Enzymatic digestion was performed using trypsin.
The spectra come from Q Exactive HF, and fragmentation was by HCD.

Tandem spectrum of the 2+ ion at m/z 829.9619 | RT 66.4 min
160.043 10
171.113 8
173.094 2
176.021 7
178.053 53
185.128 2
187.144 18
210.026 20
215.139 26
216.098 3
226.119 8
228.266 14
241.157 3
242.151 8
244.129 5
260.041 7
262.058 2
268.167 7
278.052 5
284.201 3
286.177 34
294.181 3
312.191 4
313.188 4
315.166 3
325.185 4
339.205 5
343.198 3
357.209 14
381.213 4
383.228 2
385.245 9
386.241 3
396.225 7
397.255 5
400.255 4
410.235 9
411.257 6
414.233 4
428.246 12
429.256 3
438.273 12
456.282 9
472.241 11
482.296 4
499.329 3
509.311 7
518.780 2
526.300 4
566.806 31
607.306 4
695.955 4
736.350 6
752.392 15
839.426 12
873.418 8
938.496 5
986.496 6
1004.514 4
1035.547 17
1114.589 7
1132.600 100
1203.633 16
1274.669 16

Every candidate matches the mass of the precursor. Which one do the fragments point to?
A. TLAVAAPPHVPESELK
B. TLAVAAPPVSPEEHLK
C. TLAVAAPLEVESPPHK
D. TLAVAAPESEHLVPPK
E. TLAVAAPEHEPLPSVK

The answer is B.

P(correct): 0.99
Interpreted peaks: AV internal (171.113); LA internal (185.128); a2+ (187.144); b2+ (215.139); AVA internal (242.151); b3-H2O+ (268.167); b3+ (286.177); PPV internal (294.181); AVAA internal (313.188); VAAP internal (339.205); PPVS internal (381.213); b4+ (385.245); y3+ (397.255); b5-H2O+ (438.273); b5+ (456.282); b6-H2O+ (509.311); y4+ (526.300); y10++ (566.806); PPVSPE internal (607.306); y6+ (752.392); y7+ (839.426); y8+ (938.496); y9+ (1035.547); y10-H2O+ (1114.589); y10+ (1132.600); y11+ (1203.633); y12+ (1274.669)